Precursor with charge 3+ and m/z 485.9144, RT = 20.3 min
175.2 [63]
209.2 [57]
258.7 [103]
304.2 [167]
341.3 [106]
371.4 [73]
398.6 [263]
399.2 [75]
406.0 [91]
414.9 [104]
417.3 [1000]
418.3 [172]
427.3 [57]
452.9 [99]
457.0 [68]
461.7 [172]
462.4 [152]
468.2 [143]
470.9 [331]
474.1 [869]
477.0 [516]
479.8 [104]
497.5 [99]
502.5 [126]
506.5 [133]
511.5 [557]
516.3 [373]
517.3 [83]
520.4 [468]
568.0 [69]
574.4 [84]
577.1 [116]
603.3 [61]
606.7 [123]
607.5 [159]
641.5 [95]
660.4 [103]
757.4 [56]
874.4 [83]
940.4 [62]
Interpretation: LRD[-18.0106]GQEDGSVIER
Confidence in the match: 0.50
Other possibilities: LRDGQED[-18.0106]GSVIER [0.25]; LRDGQE[-18.0106]DGSVIER [0.15]
The fragments leave the site open.
Observed mass: 1454.721 Da
Interpreted peaks, assuming the first: y1 (175.2) | y2 (304.2) | y3 (417.3) | y3++ (209.2) | y4 (516.3) | y4++ (258.7) | y5 (603.3) | y6 (660.4) | y8++ (452.9) | b6++ (341.3) | b7++ (398.6) | b8++ (427.3) | b9 (940.4) | b9++ (470.9) | b10++ (520.4) | b11++ (577.1) | b12++ (641.5) | y7-H2O (757.4) | b9-H2O++ (461.7) | b10-H2O++ (511.5) | b11-H2O++ (568.0) | y3 isotope (418.3) | y4 isotope (517.3)

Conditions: Sample conditions: run type: standard; material: synthetic tryptic peptide pool. Recorded with CID fragmentation (instrument: Orbitrap Fusion ETD). Fragment tolerance: 0.5 m/z. Sample: chemically synthesised peptides.